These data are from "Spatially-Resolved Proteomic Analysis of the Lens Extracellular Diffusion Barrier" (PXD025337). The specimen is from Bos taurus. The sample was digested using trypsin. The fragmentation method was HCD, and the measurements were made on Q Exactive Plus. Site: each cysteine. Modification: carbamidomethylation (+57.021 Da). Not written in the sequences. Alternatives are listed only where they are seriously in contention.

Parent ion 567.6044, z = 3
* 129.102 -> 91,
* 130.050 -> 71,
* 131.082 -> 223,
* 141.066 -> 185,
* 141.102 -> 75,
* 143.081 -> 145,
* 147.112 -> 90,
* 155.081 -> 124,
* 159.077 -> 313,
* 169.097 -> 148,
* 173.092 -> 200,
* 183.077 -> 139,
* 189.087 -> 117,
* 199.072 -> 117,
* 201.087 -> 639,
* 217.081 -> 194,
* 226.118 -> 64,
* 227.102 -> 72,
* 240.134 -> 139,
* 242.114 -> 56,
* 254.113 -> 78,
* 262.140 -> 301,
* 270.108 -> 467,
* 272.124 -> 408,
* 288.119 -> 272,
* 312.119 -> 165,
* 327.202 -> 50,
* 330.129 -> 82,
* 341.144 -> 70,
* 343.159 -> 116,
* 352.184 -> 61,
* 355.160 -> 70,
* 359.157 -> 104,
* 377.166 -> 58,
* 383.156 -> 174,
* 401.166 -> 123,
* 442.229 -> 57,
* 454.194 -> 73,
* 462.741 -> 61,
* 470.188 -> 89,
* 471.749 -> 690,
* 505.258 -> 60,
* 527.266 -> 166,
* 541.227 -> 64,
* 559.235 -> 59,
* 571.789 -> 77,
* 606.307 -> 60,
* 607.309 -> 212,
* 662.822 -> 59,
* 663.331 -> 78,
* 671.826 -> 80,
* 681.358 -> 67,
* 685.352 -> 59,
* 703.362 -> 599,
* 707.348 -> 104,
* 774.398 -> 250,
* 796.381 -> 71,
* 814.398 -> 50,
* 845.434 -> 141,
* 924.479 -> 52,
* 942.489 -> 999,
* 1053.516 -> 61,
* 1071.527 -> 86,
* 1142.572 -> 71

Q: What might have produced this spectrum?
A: ASEAEAAEPAAPTKDDK
Confidence in the match: secure
Other contenders: none

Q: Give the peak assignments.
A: y1 (147.112) | y2 (262.140) | y3 (377.166) | y3++ (189.087) | y4 (505.258) | y5 (606.307) | y6 (703.362) | y6++ (352.184) | y7 (774.398) | y8 (845.434) | y9 (942.489) | y9++ (471.749) | y10 (1071.527) | y11 (1142.572) | y11++ (571.789) | y12++ (607.309) | y13++ (671.826) | y14++ (707.348) | b2 (159.077) | b3 (288.119) | b4 (359.157) | b6 (559.235) | b14++ (662.822) | y1-H2O (129.102) | y6-H2O (685.352) | y9-H2O (924.479) | y9-H2O++ (462.741) | y10-H2O (1053.516) | y10-H2O++ (527.266) | b2-H2O (141.066) | b3-H2O (270.108) | b4-H2O (341.144) | b5-H2O (470.188) | b6-H2O (541.227) | a2 (131.082) | internal PA-CO (141.102) | internal AA (143.081) | internal PA (169.097) | internal EA-CO (173.092) | internal EA-H2O (183.077) | internal SE-H2O (199.072) | internal EA (201.087) | internal SE (217.081) | internal EP (227.102) | internal PAA (240.134) | internal AEA-H2O (254.113) | internal AEA (272.124) | internal EAE-H2O (312.119) | internal PTK (327.202) | internal EAE (330.129) | internal AEAA (343.159) | internal EAEA (401.166) | internal PTKD (442.229)

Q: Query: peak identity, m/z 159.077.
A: m/z 159.077 corresponds to b2, i.e. the first 2 residues (AS), charge 1+.